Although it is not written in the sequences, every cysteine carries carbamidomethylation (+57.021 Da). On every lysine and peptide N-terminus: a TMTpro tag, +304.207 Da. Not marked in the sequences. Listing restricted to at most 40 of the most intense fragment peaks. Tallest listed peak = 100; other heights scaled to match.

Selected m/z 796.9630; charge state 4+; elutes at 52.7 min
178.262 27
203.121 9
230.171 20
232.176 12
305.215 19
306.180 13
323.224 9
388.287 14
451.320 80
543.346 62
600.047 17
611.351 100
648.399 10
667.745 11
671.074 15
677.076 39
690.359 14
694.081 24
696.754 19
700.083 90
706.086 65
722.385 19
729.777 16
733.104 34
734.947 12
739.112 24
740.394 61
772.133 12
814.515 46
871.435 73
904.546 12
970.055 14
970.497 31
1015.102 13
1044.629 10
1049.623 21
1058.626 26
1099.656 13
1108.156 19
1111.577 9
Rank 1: KLKETN[Deamidated]GLSGSSVVMECK
Chance of being right: 0.85
Theoretical neutral mass: 3183.7989 Da
Precursor mass error: +7.5 ppm
Explained intensity: 66%
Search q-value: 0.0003
Precursor neutral mass: 3183.823 Da
Order not shown by the fragments: K1-N6, G7-L8, S9-S11
Annotation: 305.215 (tag ion), 306.180 (y2++), 451.320 (y1+), 543.346 (b6+++), 600.047 (b8+++), 611.351 (y2+), 677.076 (b11+++), 706.086 (b12+++), 722.385 (y3-H2O+), 739.112 (b13+++), 740.394 (y3+), 772.133 (b14+++), 814.515 (b6++), 871.435 (y4+), 970.497 (y5+), 1015.102 (b11++), 1049.623 (b12-H2O++), 1058.626 (b12++), 1099.656 (b13-NH3++), 1108.156 (b13++)

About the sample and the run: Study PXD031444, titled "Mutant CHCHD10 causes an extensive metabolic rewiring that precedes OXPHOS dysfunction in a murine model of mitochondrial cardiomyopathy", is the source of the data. Sample source (organism): Mus musculus. Recorded for this sample: material: heart. Enzyme: trypsin. Recorded with HCD fragmentation (instrument: Orbitrap Fusion Lumos).